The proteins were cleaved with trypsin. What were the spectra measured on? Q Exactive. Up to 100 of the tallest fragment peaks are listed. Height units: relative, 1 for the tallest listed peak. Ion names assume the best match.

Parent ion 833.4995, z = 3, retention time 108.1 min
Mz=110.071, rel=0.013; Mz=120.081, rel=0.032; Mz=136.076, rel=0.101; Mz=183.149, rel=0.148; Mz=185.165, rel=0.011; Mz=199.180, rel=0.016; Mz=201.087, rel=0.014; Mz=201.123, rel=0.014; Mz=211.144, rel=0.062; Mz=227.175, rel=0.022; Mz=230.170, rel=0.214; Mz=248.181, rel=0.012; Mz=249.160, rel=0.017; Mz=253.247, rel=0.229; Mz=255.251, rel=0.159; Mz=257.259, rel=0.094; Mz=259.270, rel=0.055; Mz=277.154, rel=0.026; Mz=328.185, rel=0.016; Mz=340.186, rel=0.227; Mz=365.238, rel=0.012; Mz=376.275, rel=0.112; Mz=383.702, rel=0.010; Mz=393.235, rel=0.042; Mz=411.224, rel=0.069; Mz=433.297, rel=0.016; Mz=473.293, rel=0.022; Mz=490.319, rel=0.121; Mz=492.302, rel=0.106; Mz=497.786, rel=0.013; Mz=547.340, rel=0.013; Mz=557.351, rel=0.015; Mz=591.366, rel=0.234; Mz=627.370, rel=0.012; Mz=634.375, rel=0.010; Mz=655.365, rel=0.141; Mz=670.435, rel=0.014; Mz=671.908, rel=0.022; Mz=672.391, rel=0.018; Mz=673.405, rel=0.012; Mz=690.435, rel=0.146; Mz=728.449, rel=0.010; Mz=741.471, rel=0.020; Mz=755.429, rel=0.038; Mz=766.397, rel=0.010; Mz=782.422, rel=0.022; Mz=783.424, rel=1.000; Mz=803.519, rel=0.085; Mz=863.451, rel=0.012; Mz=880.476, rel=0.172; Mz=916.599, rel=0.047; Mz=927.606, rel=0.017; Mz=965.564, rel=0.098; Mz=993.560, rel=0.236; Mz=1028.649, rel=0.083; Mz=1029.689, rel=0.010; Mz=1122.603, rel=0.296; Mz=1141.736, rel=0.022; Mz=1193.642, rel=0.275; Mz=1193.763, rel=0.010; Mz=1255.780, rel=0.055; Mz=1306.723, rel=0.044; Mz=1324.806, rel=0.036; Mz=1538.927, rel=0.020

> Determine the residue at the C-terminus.
Lysine [K].

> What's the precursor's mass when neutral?
The value is 2497.477 Da, the product of (m/z − 1.00728) and 3.

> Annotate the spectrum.
* 376.275 = y1
* 490.319 = y2
* 591.366 = y3
* 690.435 = y4
* 803.519 = y5
* 916.599 = y6
* 1029.689 = y7
* 393.235 = b1
* 492.302 = b2
* 655.365 = b3
* 783.424 = b4
* 880.476 = b5
* 993.560 = b6
* 1122.603 = b7
* 1193.642 = b8
* 1306.723 = b9
* 473.293 = y2-NH3
* 673.405 = y4-NH3
* 766.397 = b4-NH3
* 863.451 = b5-NH3
* 365.238 = a1
* 627.370 = a3
* 755.429 = a4
* 965.564 = a6
* 183.149 = internal PI-CO
* 199.180 = internal LL-CO
* 201.087 = internal EA
* 201.123 = internal VT
* 211.144 = internal PI
* 227.175 = internal LL
* 249.160 = internal LY-CO
* 277.154 = internal LY
* 340.186 = internal PIE
* 411.224 = internal PIEA
* 136.076 = imm Y
* 230.170 = whole tag

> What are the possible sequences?
[TMT6plex]-YVYQPIEALYLLLVTNK[TMT6plex]
Match confidence: very high, 99%

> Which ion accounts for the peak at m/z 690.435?
m/z 690.435 is identified as y4, representing the last 4 residues (VTNK), charge 1+.

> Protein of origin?
Coatomer subunit delta (KIW84_066192, A0A9D4WGA5, Pisum sativum), residues 71 to 87 (not unique: other genes encoding it, 2).

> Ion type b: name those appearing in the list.
b1, b2, b3, b4, b5, b6, b7, b8 and b9.